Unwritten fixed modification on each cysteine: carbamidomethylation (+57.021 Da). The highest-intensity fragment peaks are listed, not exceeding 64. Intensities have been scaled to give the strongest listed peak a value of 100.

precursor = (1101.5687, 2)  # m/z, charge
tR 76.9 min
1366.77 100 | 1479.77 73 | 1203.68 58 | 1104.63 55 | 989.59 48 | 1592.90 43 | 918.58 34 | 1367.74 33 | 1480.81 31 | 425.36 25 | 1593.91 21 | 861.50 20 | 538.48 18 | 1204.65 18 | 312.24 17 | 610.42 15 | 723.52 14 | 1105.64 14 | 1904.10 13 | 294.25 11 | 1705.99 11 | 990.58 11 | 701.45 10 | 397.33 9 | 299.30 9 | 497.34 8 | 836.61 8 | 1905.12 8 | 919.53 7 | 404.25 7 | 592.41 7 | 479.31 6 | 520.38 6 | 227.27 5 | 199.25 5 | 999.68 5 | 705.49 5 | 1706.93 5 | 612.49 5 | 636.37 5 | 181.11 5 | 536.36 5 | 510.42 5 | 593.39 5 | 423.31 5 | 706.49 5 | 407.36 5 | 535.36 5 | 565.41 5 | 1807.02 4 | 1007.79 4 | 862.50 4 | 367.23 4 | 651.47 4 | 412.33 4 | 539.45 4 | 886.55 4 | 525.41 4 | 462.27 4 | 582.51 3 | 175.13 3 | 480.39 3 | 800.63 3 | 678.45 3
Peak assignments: 175.13 is y1 +R | 861.50 is y7 | 918.58 is y8 +G | 989.59 is y9 +A | 1104.63 is y10 +D | 1203.68 is y11 +V | 1366.77 is y12 +Y | 1479.77 is y13 +L | 1592.90 is y14 +L | 1705.99 is y15 +L | 1807.02 is y16 +T | 1904.10 is y17 +P | 299.30 is b3 +IGQ | 497.34 is b5 +PT | 610.42 is b6 +L | 723.52 is b7 +L | 836.61 is b8 +L | 999.68 is b9 +Y | 1007.79 is y18-H2O++ | 479.31 is b5-H2O | 592.41 is b6-H2O | 705.49 is b7-H2O | 582.51 is a6 | 862.50 is y7 M+1 | 919.53 is y8 M+1 | 990.58 is y9 M+1 | 1105.64 is y10 M+1 | 1204.65 is y11 M+1 | 1367.74 is y12 M+1 | 1480.81 is y13 M+1 | 1593.91 is y14 M+1 | 1706.93 is y15 M+1 | 1905.12 is y17 M+1
Proposed peptides: {"IGQPTLLLYVDAGPETM(+15.99)TQ(-17.03)R": 0.40}
Observed mass: 2201.123 Da

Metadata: Source organism: Homo sapiens. Peptides were generated by digestion with trypsin. MS/MS on Orbitrap Fusion Lumos, fragmentation by HCD. Fragment masses are of low resolution, good to about 0.5 m/z.